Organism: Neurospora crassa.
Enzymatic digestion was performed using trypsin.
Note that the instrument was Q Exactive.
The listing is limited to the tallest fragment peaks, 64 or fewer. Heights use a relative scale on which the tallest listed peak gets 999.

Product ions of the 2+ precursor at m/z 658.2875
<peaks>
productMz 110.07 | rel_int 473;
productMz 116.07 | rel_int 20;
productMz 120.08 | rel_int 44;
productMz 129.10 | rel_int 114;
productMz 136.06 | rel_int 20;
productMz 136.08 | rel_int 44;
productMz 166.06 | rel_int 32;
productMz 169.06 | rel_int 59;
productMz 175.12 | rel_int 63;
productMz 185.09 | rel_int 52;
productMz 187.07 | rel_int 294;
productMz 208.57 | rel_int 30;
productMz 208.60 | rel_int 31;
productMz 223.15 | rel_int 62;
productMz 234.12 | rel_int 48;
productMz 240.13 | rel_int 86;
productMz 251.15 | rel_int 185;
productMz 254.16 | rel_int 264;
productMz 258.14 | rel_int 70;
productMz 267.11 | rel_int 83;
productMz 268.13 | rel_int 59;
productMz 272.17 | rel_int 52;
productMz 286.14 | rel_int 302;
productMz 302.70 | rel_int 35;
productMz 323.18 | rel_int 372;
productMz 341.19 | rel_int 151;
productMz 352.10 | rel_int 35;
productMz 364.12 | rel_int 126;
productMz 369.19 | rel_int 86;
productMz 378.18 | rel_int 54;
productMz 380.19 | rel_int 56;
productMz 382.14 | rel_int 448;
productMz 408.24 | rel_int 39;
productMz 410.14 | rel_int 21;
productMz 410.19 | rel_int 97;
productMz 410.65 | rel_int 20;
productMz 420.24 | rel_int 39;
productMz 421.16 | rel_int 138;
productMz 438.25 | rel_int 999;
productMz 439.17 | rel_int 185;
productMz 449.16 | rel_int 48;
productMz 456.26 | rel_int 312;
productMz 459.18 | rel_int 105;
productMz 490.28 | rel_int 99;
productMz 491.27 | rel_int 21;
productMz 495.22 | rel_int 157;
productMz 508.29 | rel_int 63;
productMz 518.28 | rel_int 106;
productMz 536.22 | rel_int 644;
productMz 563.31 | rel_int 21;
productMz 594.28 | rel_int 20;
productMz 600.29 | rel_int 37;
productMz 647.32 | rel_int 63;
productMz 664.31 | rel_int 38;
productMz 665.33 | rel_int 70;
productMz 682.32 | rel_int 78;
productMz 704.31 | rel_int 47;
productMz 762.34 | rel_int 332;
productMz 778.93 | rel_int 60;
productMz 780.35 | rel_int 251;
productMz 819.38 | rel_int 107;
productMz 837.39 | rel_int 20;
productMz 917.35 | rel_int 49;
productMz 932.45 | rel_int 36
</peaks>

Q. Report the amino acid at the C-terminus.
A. P, that is, proline.

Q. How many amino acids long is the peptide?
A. The peptide has 11 residues.

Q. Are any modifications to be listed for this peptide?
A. Yes. Present: phosphorylation on S10.

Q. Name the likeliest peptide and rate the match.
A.
  EGVLHEDPRS(+79.97)P (99%)

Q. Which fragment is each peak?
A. 110.07 is immonium H | 116.07 is y1 | 169.06 is b2-H2O | 185.09 is y2-H3PO4 | 187.07 is b2 | 223.15 is internal LH-CO | 251.15 is internal LH | 254.16 is internal PR | 258.14 is a3 | 267.11 is internal HE | 268.13 is b3-H2O | 286.14 is b3 | 341.19 is y3-H3PO4 | 369.19 is internal DPR | 380.19 is internal LHE | 382.14 is y6-NH3^2+ | 410.19 is y7-H3PO4^2+ | 421.16 is y3-H2O | 438.25 is y4-H3PO4 | 439.17 is y3 | 459.18 is y7^2+ | 495.22 is internal LHED | 518.28 is b5-H2O | 536.22 is y4 | 647.32 is b6-H2O | 665.33 is b6 | 682.32 is y6-H3PO4 | 762.34 is b7-H2O | 780.35 is b7 | 819.38 is y7-H3PO4 | 917.35 is y7 | 932.45 is y8-H3PO4